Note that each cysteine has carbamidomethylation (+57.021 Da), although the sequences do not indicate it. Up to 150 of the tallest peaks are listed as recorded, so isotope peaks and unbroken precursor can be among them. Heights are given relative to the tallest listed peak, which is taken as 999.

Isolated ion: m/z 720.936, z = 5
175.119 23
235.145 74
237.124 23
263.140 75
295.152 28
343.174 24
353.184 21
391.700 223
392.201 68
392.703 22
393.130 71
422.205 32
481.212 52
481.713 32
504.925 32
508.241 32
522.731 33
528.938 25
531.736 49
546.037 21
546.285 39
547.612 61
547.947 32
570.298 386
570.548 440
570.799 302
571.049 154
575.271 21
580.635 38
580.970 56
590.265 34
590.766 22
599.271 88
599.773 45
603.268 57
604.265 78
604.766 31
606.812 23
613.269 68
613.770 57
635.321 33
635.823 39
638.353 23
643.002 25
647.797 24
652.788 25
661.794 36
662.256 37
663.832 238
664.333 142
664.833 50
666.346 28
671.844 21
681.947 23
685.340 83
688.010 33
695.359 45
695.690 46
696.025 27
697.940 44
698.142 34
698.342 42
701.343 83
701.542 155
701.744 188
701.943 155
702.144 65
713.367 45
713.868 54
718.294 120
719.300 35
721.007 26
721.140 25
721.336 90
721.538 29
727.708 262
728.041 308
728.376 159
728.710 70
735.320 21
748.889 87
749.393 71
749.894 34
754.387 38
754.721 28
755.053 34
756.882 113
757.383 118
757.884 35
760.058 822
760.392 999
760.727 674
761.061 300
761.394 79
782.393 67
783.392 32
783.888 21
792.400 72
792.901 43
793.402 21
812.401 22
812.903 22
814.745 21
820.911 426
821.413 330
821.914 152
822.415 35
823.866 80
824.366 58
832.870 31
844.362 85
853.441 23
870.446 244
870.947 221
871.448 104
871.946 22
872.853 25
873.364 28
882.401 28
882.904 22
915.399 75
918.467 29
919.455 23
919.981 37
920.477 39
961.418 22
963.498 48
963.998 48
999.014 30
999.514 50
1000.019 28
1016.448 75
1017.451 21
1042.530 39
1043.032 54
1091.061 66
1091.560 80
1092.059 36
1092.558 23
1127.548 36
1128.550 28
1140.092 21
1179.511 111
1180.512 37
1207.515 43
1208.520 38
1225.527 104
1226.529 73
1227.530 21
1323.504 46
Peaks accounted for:
175.119 → y1 +R
685.340 → y8
343.174 → y8^2
782.393 → y9 +P
391.700 → y9^2
919.455 → y10 +H
606.812 → y12^2 +HR
635.321 → y13^2 +G
663.832 → y14^2 +G
713.367 → y15^2 +V
756.882 → y16^2 +S
504.925 → y16^3
792.400 → y17^2 +A
820.911 → y18^2 +G
547.612 → y18^3
870.446 → y19^2 +V
580.635 → y19^3
919.981 → y20^2 +V
963.498 → y21^2 +S
999.014 → y22^2 +A
666.346 → y22^3
1042.530 → y23^2 +S
695.359 → y23^3
1091.061 → y24^2 +P
727.708 → y24^3
760.058 → y25^3 +P
1323.504 → b10
662.256 → b10^2
812.401 → y18-NH3^2
393.130 → b3-H3PO4
603.268 → b5-H3PO4
718.294 → b6-H3PO4
961.418 → b8-H3PO4
481.212 → b8-H3PO4^2
531.736 → b9-H3PO4^2
1225.527 → b10-H3PO4
613.269 → b10-H3PO4^2
661.794 → b11-H3PO4^2
832.870 → b15-H3PO4^2
872.853 → b15-H2O^2
882.401 → b16-H3PO4^2
701.343 → precursor-H3PO4^5
353.184 → internal PPSA
508.241 → internal KDTY
392.201 → y9^2 isotope
392.703 → y9^2 2nd isotope
481.713 → b8-H3PO4^2 isotope
547.947 → y18^3 isotope
580.970 → y19^3 isotope
613.770 → b10-H3PO4^2 isotope
635.823 → y13^2 isotope
664.333 → y14^2 isotope
664.833 → y14^2 2nd isotope
695.690 → y23^3 isotope
696.025 → y23^3 2nd isotope
701.542 → precursor-H3PO4^5 isotope
701.744 → precursor-H3PO4^5 2nd isotope
701.943 → precursor-H3PO4^5 3rd isotope
713.868 → y15^2 isotope
719.300 → b6-H3PO4 isotope
728.041 → y24^3 isotope
728.376 → y24^3 2nd isotope
728.710 → y24^3 3rd isotope
757.383 → y16^2 isotope
757.884 → y16^2 2nd isotope
760.392 → y25^3 isotope
760.727 → y25^3 2nd isotope
761.061 → y25^3 3rd isotope
783.392 → y9 isotope
792.901 → y17^2 isotope
793.402 → y17^2 2nd isotope
812.903 → y18-NH3^2 isotope
821.413 → y18^2 isotope
821.914 → y18^2 2nd isotope
822.415 → y18^2 3rd isotope
870.947 → y19^2 isotope
871.448 → y19^2 2nd isotope
871.946 → y19^2 3rd isotope
873.364 → b15-H2O^2 isotope
882.904 → b16-H3PO4^2 isotope
920.477 → y20^2 isotope
963.998 → y21^2 isotope
999.514 → y22^2 isotope
1000.019 → y22^2 2nd isotope
1043.032 → y23^2 isotope
1091.560 → y24^2 isotope
1092.059 → y24^2 2nd isotope
1092.558 → y24^2 3rd isotope
1226.529 → b10-H3PO4 isotope
1227.530 → b10-H3PO4 2nd isotope
ID: S[+79.9663]RS[+79.9663]PLDKDTYPPSASVVGASVGGHRHPPGGGGGQR
Estimated confidence: confident
Modified residues: phosphorylation on S1 and phosphorylation on S3
Molecular formula: C145H232N50O54P2
Monoisotopic mass: 3599.6420 Da
Explained intensity: 72%
Observed mass: 3599.644 Da
Order not fixed by the main ion series: S1-Y10, H24-R25, P28-Q34

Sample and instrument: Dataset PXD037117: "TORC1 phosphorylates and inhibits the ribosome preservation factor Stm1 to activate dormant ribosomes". Species in the dataset: Saccharomyces cerevisiae and Homo sapiens. Conditions of this sample: extract: phosphopeptides (Fe(III)-IMAC enrichment). Spectrometer: Orbitrap Fusion Lumos.